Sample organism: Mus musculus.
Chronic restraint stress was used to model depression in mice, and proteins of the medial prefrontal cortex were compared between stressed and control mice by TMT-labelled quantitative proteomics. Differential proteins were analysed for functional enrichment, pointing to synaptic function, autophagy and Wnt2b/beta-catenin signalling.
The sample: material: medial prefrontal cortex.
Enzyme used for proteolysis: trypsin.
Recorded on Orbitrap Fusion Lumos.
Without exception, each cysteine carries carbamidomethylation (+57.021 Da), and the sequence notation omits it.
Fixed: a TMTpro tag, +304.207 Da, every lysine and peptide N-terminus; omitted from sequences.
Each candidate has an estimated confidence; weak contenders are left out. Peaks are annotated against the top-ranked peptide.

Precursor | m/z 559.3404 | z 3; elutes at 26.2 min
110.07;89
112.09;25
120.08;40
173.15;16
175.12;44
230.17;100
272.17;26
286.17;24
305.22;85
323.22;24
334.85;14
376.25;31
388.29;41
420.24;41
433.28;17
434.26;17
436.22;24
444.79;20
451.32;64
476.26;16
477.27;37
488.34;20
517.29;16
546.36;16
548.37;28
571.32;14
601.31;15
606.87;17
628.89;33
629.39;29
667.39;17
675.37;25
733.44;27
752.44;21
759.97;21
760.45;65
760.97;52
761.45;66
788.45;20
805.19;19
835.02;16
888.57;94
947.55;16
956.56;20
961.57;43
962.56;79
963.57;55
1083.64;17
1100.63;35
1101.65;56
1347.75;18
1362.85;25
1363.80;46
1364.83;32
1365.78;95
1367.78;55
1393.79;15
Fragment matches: 175.12 [y1], 272.17 [y2], 888.57 [y5], 444.79 [y5^2+], 628.89 [y9^2+], 420.24 [b1], 477.27 [b2], 675.37 [b4], 788.45 [b5], 112.09 [R-NH3 immonium], 305.22 [cleaved tag]
Call: DGPTLPSKPR
Confidence in the match: 99%
Modified residues: only the fixed ones
Calculated mass: 1674.9914 Da
Cleavages seen: 6 of 9
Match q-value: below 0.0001
Source protein: Sodium/potassium/calcium exchanger 2 (Slc24a2, Q8BUN9)
Observed mass: 1674.999 Da
Order not shown by the fragments: P3-T4, P6-K8